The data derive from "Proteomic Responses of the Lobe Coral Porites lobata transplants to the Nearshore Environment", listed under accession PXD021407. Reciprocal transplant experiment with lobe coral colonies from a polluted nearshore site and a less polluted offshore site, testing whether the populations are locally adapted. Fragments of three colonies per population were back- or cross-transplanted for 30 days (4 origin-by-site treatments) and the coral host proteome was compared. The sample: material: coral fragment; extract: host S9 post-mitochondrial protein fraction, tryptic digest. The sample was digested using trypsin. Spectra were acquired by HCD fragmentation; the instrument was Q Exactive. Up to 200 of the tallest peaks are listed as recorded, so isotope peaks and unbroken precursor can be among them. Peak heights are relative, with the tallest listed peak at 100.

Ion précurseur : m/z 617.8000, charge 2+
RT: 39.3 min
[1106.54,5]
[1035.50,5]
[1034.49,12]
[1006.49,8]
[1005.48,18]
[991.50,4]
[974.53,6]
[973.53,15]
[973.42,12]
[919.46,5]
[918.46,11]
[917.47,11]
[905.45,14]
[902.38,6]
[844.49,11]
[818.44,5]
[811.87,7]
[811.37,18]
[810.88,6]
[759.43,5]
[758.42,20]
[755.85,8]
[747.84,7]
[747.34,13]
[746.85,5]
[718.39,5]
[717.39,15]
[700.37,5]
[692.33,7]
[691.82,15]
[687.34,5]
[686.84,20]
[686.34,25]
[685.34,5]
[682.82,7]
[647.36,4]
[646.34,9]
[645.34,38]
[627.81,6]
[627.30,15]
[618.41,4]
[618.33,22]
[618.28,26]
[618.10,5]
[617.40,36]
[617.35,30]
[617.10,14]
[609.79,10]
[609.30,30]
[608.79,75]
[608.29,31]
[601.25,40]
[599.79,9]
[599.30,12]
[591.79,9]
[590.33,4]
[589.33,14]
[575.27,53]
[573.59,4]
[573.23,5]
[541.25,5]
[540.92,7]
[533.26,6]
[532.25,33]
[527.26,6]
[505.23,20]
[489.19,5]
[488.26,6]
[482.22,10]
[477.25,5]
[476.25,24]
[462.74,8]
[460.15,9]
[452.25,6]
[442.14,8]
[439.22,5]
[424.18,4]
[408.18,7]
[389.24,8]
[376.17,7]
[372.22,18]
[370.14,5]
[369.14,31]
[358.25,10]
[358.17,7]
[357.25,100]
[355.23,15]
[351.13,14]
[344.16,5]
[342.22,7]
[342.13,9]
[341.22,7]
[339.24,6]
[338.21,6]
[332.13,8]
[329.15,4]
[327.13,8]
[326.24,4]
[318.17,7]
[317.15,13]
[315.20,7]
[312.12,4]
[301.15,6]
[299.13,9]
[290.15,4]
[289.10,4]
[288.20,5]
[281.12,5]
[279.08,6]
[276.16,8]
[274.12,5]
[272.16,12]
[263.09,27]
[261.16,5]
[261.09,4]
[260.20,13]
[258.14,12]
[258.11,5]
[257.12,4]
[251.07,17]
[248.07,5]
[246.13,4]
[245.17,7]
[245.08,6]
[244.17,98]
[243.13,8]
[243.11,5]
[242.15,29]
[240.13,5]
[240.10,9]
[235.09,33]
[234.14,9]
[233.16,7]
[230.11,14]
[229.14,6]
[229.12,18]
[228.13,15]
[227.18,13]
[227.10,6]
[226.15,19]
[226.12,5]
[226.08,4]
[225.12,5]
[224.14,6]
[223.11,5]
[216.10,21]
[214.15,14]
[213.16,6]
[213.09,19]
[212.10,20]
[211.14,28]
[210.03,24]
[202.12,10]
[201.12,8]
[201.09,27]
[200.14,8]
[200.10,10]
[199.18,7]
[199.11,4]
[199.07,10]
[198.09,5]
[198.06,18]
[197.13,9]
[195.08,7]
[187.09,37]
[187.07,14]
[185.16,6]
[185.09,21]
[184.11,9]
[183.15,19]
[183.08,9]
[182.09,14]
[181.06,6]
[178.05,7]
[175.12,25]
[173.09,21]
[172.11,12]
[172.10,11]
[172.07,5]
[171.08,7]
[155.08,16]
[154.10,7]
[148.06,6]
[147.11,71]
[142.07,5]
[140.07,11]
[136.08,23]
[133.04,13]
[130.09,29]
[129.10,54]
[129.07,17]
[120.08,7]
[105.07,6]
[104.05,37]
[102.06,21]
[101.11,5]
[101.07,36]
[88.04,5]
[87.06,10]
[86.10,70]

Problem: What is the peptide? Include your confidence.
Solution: QTSC[+57.0215]LLC[+57.0215]GAPK - 99%

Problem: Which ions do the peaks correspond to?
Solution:
  147.11 y1
  244.17 y2
  315.20 y3
  372.22 y4
  532.25 y5
  645.34 y6
  758.42 y7
  918.46 y8
  1005.48 y9
  1106.54 y10
  230.11 b2
  317.15 b3
  129.10 y1-18
  130.09 y1-17
  226.15 y2-18
  212.10 b2-18
  213.09 b2-17
  299.13 b3-18
  460.15 b4-17
  573.23 b5-17
  685.34 b6-18
  902.38 b8-18
  973.42 b9-18
  101.07 a1
  202.12 a2
  608.79 precursor-18^2+
  226.12 int. GAP
  289.10 int. C[+57.0215]GA
  86.10 imm. L/I
  101.11 imm. K
  133.04 imm. C(cam)
  245.17 y2 13C
  533.26 y5 13C
  609.30 precursor-18^2+ 13C
  609.79 precursor-18^2+ 13C2
  646.34 y6 13C
  759.43 y7 13C
  919.46 y8 13C
  1006.49 y9 13C

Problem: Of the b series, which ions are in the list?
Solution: b2 and b3.

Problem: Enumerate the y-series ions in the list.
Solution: y1, y2, y3, y4, y5, y6, y7, y8, y9 and y10.

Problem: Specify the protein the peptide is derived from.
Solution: Sushi, von Willebrand factor type A, EGF and pentraxin domain-containing protein 1-like (PLOB_00021381, A0ABN8NLK2), residues 1054 to 1064.